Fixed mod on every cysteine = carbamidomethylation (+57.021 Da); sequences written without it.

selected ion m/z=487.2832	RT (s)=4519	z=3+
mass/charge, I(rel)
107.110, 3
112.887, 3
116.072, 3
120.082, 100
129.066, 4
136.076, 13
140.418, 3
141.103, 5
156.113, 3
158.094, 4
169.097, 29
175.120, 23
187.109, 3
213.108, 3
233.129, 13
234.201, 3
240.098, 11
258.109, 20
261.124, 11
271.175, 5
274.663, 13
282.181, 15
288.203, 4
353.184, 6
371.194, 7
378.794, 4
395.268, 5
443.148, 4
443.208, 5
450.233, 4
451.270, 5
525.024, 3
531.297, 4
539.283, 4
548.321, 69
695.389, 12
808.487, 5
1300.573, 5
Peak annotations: F immonium = 120.082, y4+ = 548.321, int. PA = 169.097, y1+ = 175.120, b2+ = 258.109, int. IPA = 282.181, y4++ = 274.663, int. PY-CO = 233.129, Y immonium = 136.076, y5+ = 695.389, b2-H2O+ = 240.098, int. PY = 261.124, b3+ = 371.194, b3-H2O+ = 353.184, y3+ = 451.270, y2-NH3+ = 271.175, int. IPAI = 395.268, int. PA-CO = 141.103, b5+ = 539.283, y4-NH3+ = 531.297, y2+ = 288.203, y1-NH3+ = 158.094, b4-H2O+ = 450.233
Best candidate: EQIPAILFPYLR (near certain)
Modifications: none; Chemical formula: C71H110N16O17; Theoretical neutral mass: 1458.8235 Da; Precursor error: +2.9 ppm; Matched intensity: 88%; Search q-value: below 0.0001; Observed mass: 1458.828 Da; Order taken from the database: E1-Q2, P4-A5

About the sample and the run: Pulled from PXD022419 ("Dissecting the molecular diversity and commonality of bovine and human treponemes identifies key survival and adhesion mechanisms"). Recorded for this sample: material: cell pellet. The peptides come from proteins digested with trypsin. Note that the instrument was Q Exactive.